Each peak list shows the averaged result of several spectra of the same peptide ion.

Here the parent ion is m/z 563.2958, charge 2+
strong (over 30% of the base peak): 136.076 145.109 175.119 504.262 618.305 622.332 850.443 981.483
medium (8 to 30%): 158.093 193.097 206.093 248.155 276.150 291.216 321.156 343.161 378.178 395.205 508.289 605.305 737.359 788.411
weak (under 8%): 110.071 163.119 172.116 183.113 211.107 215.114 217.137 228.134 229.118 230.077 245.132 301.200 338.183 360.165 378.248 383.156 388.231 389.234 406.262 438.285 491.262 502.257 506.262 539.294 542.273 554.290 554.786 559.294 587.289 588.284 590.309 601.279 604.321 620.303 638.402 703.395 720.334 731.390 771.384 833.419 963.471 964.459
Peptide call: [iTRAQ4plex]-MLDNLGYR
P(correct): 0.99
Runners-up: none
Modified residues: an iTRAQ 4-plex tag on the N-terminus | Chemical formula: C46[13C]3H80N13[15N]O14S | Monoisotopic mass: 1124.5770 Da | Bond coverage: 7 of 7 | Residues the ladder does not order: none
Peaks accounted for:
- 175.119: y1
- 338.183: y2
- 395.205: y3
- 508.289: y4
- 622.332: y5
- 737.359: y6
- 850.443: y7
- 276.150: b1
- 389.234: b2
- 504.262: b3
- 618.305: b4
- 731.390: b5
- 788.411: b6
- 158.093: y1-NH3
- 321.156: y2-NH3
- 378.178: y3-NH3
- 491.262: y4-NH3
- 605.305: y5-NH3
- 720.334: y6-NH3
- 833.419: y7-NH3
- 601.279: b4-NH3
- 771.384: b6-NH3
- 248.155: a1
- 590.309: a4
- 703.395: a5
- 554.290: p-H2O 2+
- 554.786: p-NH3 2+
- 228.134: internal-NL
- 229.118: internal-LD
- 230.077: internal-DN
- 343.161: internal-LDN
- 136.076: immonium Y
- 145.109: tag ion

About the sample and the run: The sample material stems from Plasmodium falciparum. Fragmentation was done with HCD.